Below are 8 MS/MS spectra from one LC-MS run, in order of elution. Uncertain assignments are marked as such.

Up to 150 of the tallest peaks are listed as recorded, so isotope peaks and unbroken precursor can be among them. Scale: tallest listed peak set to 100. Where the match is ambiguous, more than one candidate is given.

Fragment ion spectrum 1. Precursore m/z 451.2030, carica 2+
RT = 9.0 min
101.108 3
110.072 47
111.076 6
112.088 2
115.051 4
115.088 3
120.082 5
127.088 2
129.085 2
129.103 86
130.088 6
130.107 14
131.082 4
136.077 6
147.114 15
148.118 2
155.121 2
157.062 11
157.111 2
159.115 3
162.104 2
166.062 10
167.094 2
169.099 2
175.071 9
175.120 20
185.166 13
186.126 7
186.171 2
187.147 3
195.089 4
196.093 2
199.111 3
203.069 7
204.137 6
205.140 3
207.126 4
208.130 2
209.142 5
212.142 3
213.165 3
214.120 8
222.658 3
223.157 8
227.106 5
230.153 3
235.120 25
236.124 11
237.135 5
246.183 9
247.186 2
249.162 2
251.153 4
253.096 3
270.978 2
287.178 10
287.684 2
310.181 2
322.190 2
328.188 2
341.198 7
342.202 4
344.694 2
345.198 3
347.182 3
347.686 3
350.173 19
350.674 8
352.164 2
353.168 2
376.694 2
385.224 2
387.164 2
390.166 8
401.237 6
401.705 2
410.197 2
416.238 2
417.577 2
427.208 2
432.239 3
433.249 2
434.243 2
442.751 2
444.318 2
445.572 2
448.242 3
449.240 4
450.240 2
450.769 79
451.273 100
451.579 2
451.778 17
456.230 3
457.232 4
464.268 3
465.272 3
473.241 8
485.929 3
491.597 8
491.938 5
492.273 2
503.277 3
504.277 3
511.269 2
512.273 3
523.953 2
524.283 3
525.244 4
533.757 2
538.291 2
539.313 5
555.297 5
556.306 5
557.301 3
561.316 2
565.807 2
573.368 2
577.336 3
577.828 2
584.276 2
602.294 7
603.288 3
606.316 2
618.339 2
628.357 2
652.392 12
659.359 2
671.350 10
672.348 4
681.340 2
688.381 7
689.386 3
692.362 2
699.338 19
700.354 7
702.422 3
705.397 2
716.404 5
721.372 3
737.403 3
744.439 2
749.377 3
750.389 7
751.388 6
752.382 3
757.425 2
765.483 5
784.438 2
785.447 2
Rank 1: SDPEYYK
Confidence: probable, 90%
Could also be: nothing close
Modifications: none; Monoisotopic mass: 900.3865 Da; Error: +5.5 ppm; From protein: Antitoxin (DEACI_1624, A0A8S0WXH5); Order taken from the database: S1-D2, P3-E4
What each peak is:
| m/z | ion |
|---|---|
| 129.103 | y1-H2O |
| 350.173 | y5 2+ |
| 699.338 | y5 |
| 147.114 | y1 |
| 130.107 | y1-H2O isotope |
| 175.071 | a2 |
| 473.241 | y3 |
| 350.674 | y5 2+ isotope |
| 203.069 | b2 |
| 130.088 | y1-NH3 |
| 136.077 | Y immonium |
| 101.108 | K immonium |
| 584.276 | y4-H2O |
| 148.118 | y1 isotope |
| 310.181 | y2 |

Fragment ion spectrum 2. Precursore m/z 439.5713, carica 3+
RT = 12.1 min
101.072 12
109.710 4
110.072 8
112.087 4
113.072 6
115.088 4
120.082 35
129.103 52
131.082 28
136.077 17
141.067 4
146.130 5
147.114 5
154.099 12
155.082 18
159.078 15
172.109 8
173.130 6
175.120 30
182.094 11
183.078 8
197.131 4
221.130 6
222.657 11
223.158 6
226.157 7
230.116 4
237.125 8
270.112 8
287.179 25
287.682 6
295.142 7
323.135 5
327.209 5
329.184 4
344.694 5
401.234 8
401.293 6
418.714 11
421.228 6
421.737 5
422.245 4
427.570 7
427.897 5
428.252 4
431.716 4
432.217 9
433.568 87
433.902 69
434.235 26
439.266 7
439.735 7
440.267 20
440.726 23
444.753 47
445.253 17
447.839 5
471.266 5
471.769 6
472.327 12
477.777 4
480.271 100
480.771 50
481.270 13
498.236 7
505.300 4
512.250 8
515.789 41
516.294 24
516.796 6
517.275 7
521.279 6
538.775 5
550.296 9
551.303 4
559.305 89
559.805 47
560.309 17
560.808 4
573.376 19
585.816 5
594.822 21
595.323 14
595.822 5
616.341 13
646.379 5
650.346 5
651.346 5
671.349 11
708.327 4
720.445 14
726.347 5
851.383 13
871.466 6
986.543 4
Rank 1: QASAASLDEIRR
Confidence: confident, 99%
Could also be: nothing close
Modifications: none; Monoisotopic mass: 1315.6844 Da; Error: +5.8 ppm; From protein: Small acid-soluble spore protein, alpha/beta-type, conserved site (DEACI_0550, A0A8S0W237); Order taken from the database: I10-R11
What each peak is:
| m/z | ion |
|---|---|
| 480.271 | y8 2+ |
| 559.305 | y10 2+ |
| 433.568 | precursor-H2O 3+ |
| 433.902 | precursor-H2O 3+ isotope |
| 480.771 | y8 2+ isotope |
| 444.753 | y7 2+ |
| 559.805 | y10 2+ isotope |
| 515.789 | y9 2+ |
| 175.120 | y1 |
| 131.082 | int. AS-CO |
| 434.235 | precursor-H2O 3+ 2nd isotope |
| 287.179 | y4 2+ |
| 516.294 | y9 2+ isotope |
| 594.822 | y11 2+ |
| 560.309 | y10 2+ 2nd isotope |
| 445.253 | y7 2+ isotope |
| 159.078 | int. AS |
| 595.323 | y11 2+ isotope |
| 481.270 | y8 2+ 2nd isotope |
| 101.072 | a1 |
| 182.094 | b2-H2O |
| 222.657 | y3 2+ |
| 671.349 | y5-NH3 |
| 550.296 | y10-H2O 2+ |
| 270.112 | b3-NH3 |
| 401.234 | y6 2+ |
| 172.109 | a2 |
| 183.078 | b2-NH3 |
| 498.236 | b6-H2O |
| 871.466 | y7-NH3 |
| 287.682 | y4 2+ isotope |
| 223.158 | y3 2+ isotope |
| 516.796 | y9 2+ 2nd isotope |
| 344.694 | y5 2+ |
| 726.347 | b8-H2O |
| 585.816 | y11-H2O 2+ |
| 471.266 | y8-H2O 2+ |
| 595.822 | y11 2+ 2nd isotope |
| 141.067 | int. AS-H2O |
| 560.808 | y10 2+ 3rd isotope |
| 112.087 | R-NH3 immonium |
| 230.116 | int. ASA |

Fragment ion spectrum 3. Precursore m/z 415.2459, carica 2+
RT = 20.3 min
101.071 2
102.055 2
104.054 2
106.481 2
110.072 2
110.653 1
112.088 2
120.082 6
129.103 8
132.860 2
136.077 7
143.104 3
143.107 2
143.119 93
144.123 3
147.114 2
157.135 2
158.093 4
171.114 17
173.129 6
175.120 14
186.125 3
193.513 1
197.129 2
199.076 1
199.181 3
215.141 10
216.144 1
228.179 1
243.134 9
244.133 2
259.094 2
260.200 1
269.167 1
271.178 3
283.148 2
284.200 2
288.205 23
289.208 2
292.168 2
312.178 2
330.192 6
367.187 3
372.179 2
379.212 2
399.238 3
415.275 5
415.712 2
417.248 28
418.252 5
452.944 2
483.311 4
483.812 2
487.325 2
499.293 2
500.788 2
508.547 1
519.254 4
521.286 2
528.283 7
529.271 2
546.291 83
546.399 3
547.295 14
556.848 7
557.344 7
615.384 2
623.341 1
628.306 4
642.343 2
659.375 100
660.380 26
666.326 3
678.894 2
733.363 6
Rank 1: GIIEEIR
Confidence: confident, 98%
Could also be: nothing close
Modifications: none; Monoisotopic mass: 828.4705 Da; Error: +8.1 ppm; From protein: Cobalamin (Vitamin B12)-binding domain protein (DEACI_1432, A0A8S0W7H8); Order taken from the database: G1-I2
What each peak is:
| m/z | ion |
|---|---|
| 659.375 | y5 |
| 143.119 | a2 |
| 546.291 | y4 |
| 417.248 | y3 |
| 660.380 | y5 isotope |
| 288.205 | y2 |
| 171.114 | b2 |
| 547.295 | y4 isotope |
| 175.120 | y1 |
| 215.141 | int. IE-CO |
| 243.134 | int. IE |
| 528.283 | y4-H2O |
| 330.192 | y5 2+ |
| 418.252 | y3 isotope |
| 158.093 | y1-NH3 |
| 271.178 | y2-NH3 |
| 399.238 | y3-H2O |
| 144.123 | a2 isotope |
| 372.179 | int. IEE |
| 259.094 | int. EE |
| 284.200 | b3 |
| 289.208 | y2 isotope |
| 112.088 | R-NH3 immonium |
| 642.343 | y5-NH3 |
| 102.055 | E immonium |
| 216.144 | int. IE-CO isotope |

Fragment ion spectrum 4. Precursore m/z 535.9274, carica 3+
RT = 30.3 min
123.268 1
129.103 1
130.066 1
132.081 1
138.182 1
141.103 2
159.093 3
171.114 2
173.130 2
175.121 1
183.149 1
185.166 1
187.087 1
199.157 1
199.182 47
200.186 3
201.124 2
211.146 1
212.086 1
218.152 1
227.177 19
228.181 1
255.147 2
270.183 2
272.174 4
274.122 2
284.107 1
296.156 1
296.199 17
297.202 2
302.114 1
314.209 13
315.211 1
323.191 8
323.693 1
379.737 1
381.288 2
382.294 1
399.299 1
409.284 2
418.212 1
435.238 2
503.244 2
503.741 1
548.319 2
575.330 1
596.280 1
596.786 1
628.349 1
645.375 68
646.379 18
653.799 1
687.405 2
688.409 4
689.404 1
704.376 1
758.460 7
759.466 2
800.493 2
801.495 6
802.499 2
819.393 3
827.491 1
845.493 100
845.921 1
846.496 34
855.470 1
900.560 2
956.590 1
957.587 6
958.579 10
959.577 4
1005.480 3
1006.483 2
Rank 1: IWDWWDENGKTR
Confidence: probable, 90%
Could also be: nothing close
Modifications: none; Monoisotopic mass: 1604.7372 Da; Error: +14.4 ppm; From protein: Sulfite reductase (NADPH) (DEACI_0668, A0A8S0W6P1); Order taken from the database: I1-W2, N8-T11
What each peak is:
| m/z | ion |
|---|---|
| 272.174 | a2 |
| 159.093 | W immonium |
| 819.393 | y7 |
| 1005.480 | y8 |
| 503.244 | y8 2+ |
| 1006.483 | y8 isotope |
| 596.786 | y9 2+ isotope |
| 575.330 | y5 |
| 596.280 | y9 2+ |
| 503.741 | y8 2+ isotope |
| 704.376 | y6 |
| 653.799 | y10 2+ |
| 175.121 | y1 |
Likely interfering peptide: IISLPLYPR, 2+, precursor 536.34. Ions: b2 227.177, b3 314.209, y3 435.238, y4 548.319, y5 645.375, y6 758.460, b7 800.493, y7 845.493, y8 958.579

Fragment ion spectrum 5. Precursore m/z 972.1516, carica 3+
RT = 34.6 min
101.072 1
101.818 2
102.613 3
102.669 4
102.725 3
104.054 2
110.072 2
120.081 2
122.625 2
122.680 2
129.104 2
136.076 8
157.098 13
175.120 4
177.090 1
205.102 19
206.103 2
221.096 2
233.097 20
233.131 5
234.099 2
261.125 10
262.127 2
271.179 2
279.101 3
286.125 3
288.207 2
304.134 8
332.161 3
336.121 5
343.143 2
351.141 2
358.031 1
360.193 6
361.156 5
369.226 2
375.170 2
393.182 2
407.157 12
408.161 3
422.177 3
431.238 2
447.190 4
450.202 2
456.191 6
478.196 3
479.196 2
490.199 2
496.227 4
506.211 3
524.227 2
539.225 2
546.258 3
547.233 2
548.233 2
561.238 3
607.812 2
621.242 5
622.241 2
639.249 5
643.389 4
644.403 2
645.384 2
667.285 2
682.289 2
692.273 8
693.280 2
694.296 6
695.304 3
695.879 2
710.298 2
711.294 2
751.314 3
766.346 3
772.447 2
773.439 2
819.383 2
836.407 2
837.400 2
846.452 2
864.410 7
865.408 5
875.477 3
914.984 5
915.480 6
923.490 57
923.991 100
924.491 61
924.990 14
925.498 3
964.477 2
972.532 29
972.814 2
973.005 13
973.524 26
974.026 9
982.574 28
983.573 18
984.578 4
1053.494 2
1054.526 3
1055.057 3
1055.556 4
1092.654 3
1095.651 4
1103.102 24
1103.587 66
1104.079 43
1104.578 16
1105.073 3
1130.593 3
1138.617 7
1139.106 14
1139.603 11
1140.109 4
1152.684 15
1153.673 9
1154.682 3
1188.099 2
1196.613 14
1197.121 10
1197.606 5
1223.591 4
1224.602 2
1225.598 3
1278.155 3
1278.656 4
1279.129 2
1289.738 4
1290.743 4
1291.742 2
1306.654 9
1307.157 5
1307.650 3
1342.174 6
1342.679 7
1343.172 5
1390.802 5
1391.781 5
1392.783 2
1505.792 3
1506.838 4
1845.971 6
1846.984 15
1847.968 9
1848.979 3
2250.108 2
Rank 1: TMAGYDAPYVPGWDTHGLPIEQQVIR
Confidence: confident, 99%
Could also be: nothing close
Modifications: none; Monoisotopic mass: 2913.4120 Da; Error: +7.2 ppm; From protein: Isoleucine--tRNA ligase (ileS, A0A8S0W560); Order taken from the database: T1-M2, A7-V10, P11-G12, W13-D14, P19-E21, Q22-V24
What each peak is:
| m/z | ion |
|---|---|
| 923.991 | y16 2+ isotope |
| 924.491 | y16 2+ 2nd isotope |
| 923.490 | y16 2+ |
| 982.574 | y8 |
| 233.097 | b2 |
| 205.102 | a2 |
| 983.573 | y8 isotope |
| 1152.684 | y10 |
| 924.990 | y16 2+ 3rd isotope |
| 407.157 | int. AGYD |
| 136.076 | Y immonium |
| 692.273 | b7-H2O |
| 304.134 | b3 |
| 694.296 | int. PGWDTH |
| 915.480 | y16-NH3 2+ isotope |
| 1845.971 | y16 |
| 360.193 | int. PYV |
| 456.191 | int. PGWD |
| 914.984 | y16-NH3 2+ |
| 361.156 | b4 |
| 336.121 | int. GYD |
| 621.242 | b6-H2O |
| 1390.802 | y12 |
| 639.249 | b6 |
| 175.120 | y1 |
| 447.190 | int. YDAP |
| 496.227 | a5 |
| 1095.651 | y9 |
| 1289.738 | y11 |
| 1290.743 | y11 isotope |
| 984.578 | y8 2nd isotope |
| 643.389 | y5 |
| 506.211 | b5-H2O |
| 286.125 | b3-H2O |
| 695.304 | int. PGWDTH isotope |
| 408.161 | int. AGYD isotope |
| 332.161 | int. APY |
| 1291.742 | y11 2nd isotope |
| 206.103 | a2 isotope |
| 524.227 | b5 |
| 288.207 | y2 |
| 622.241 | b6-H2O isotope |
| 693.280 | b7-H2O isotope |
| 234.099 | b2 isotope |
| 343.143 | b4-H2O |
| 110.072 | H immonium |
| 846.452 | y14 2+ |
| 104.054 | M immonium |
| 271.179 | y2-NH3 |
| 101.072 | Q immonium |

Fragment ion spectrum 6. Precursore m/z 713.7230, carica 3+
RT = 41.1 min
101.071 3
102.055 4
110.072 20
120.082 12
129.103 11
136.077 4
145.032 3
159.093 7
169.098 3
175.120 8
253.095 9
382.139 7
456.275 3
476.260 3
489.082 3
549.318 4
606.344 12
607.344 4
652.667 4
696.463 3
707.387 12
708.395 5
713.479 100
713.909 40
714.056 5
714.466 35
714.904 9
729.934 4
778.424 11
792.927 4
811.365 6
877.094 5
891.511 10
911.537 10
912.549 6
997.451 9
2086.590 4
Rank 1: GKETALTAETFVLATGGFLGR
Confidence: probable, 90%
Could also be: nothing close
Modifications: none; Monoisotopic mass: 2138.1372 Da; Error: +4.7 ppm; From protein: Glycerol-3-phosphate dehydrogenase (DEACI_1302, A0A8S0W7E1); Order taken from the database: G1-V12, G17-G20
What each peak is:
| m/z | ion |
|---|---|
| 120.082 | F immonium |
| 606.344 | y6 |
| 707.387 | y7 |
| 778.424 | y8 |
| 891.511 | y9 |
| 175.120 | y1 |
| 708.395 | y7 isotope |
| 549.318 | y5 |
| 102.055 | E immonium |
| 607.344 | y6 isotope |
| 169.098 | b2-NH3 |

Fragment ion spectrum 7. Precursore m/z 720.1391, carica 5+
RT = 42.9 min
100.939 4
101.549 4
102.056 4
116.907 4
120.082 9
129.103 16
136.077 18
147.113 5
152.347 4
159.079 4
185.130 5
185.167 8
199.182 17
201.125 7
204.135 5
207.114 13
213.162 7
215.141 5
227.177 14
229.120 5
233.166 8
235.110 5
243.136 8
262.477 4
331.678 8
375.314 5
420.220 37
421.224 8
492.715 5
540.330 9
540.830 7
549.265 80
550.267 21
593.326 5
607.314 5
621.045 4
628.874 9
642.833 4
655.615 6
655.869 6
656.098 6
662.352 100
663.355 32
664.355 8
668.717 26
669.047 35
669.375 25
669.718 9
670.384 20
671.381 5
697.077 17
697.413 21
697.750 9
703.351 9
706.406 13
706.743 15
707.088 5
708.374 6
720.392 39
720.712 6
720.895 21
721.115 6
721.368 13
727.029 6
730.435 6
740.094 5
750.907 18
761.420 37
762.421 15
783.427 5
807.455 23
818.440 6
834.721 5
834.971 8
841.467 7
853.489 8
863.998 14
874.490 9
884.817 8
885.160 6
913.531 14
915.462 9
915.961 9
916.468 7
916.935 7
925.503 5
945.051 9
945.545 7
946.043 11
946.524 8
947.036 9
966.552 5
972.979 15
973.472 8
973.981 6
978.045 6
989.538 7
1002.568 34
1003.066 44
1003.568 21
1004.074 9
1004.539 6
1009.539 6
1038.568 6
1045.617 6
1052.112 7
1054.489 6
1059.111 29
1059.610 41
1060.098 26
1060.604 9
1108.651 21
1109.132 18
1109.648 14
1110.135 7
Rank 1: AQYHQSPGDYSALAYDGMNLMAHALKQAGSTDGK
Confidence: possible, 60%
Could also be: other (possible, 40%)
What each peak is:
| m/z | ion |
|---|---|
| 136.077 | Y immonium |
| 129.103 | y1-H2O |
| 972.979 | y19 2+ |
| 915.462 | y18 2+ |
| 915.961 | y18 2+ isotope |
| 973.472 | y19 2+ isotope |
| 916.468 | y18 2+ 2nd isotope |
| 1054.489 | y20 2+ |
| 1004.539 | y10 |
| 973.981 | y19 2+ 2nd isotope |
| 204.135 | y2 |
| 147.113 | y1 |
| 492.715 | b9 2+ |
Likely interfering peptide: ILAEKDPAKLPWKELGVDIVIESTGR, 4+, precursor 720.16. Ions: b2 227.177, y4 420.220, y5 549.265, y6 662.352, b6 670.384, y7 761.420

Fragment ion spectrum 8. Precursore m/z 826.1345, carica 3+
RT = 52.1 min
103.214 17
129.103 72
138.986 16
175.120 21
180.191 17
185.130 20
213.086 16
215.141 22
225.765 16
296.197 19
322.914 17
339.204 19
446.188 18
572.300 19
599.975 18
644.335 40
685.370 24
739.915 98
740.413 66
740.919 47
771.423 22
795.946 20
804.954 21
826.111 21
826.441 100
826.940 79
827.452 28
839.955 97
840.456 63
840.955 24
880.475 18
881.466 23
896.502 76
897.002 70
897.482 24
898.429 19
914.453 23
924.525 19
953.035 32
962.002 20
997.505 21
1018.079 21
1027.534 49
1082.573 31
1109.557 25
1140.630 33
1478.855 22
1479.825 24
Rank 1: LTVEEIIAEPLQIFHVGSPVER
Confidence: probable, 90%
Could also be: nothing close
Modifications: none; Monoisotopic mass: 2475.3373 Da; Error: +17.9 ppm; From protein: ABC transporter (DEACI_1386, A0A8S0W2V7); Order taken from the database: L1-T2, V3-E5, A8-E9, P10-Q12, H15-V16, G17-E21
What each peak is:
| m/z | ion |
|---|---|
| 739.915 | y13 2+ |
| 839.955 | y15 2+ |
| 896.502 | y16 2+ |
| 897.002 | y16 2+ isotope |
| 740.413 | y13 2+ isotope |
| 840.456 | y15 2+ isotope |
| 1027.534 | y9 |
| 740.919 | y13 2+ 2nd isotope |
| 644.335 | y6 |
| 1140.630 | y10 |
| 953.035 | y17 2+ |
| 685.370 | b6 |
| 840.955 | y15 2+ 2nd isotope |
| 215.141 | b2 |
| 175.120 | y1 |
| 185.130 | int. IA |
| 339.204 | int. PLQ |
| 296.197 | b3-H2O |
| 572.300 | b5 |
| 880.475 | y8 |

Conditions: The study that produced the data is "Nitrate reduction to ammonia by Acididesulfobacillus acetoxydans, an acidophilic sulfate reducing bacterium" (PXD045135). Origin (species): Acididesulfobacillus acetoxydans. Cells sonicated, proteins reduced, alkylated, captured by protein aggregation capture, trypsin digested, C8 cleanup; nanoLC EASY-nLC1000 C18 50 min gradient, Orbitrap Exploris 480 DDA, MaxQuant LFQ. Conditions of this sample: strain: DSM 29876; material: cells; medium: anoxic basal medium with glycerol and yeast extract; time: mid-exponential phase; treatment: nitrate as electron acceptor (20 mM nitrate). The digestion used trypsin. Spectra from Orbitrap Exploris 480, fragmentation method HCD.